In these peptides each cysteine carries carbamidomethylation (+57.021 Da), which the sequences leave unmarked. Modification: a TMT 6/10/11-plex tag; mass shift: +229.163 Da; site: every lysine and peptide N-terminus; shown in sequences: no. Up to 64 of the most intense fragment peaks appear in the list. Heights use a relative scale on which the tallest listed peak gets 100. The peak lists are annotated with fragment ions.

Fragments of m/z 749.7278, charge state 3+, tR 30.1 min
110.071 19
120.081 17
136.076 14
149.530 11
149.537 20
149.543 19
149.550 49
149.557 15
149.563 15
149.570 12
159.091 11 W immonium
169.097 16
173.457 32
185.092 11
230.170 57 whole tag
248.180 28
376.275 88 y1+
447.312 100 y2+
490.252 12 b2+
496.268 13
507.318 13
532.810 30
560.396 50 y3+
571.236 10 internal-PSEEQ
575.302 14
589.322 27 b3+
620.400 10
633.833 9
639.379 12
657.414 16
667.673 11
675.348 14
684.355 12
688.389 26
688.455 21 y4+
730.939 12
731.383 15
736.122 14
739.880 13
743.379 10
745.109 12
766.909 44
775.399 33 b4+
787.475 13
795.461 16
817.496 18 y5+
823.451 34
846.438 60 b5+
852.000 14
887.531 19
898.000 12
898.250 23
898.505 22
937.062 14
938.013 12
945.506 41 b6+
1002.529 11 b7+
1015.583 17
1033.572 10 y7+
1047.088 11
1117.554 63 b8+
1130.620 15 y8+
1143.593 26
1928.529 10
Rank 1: MEVWAVGDPSEEQLAK (prob. 0.99)
PTMs: only the fixed ones
Formula: C94[13C]8H161N21[15N]2O31S
Calculated mass: 2246.1659 Da
Error: -1.9 ppm
Bonds covered: 13 of 15
Protein: MTOR-associated protein MEAK7 (MEAK7, Q6P9B6)
Position in protein: 406-421
Species: Homo sapiens
Observed mass: 2246.162 Da
Order not fixed by the main ion series: M1-E2, S10-E11

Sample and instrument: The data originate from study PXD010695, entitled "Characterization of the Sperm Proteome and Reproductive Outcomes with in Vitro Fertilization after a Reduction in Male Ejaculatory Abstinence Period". The sample derives from Homo sapiens. Sample conditions: material: sperm from semen; clinical group: normal. Cleaved with trypsin. How were the spectra acquired? On Orbitrap Fusion, using HCD.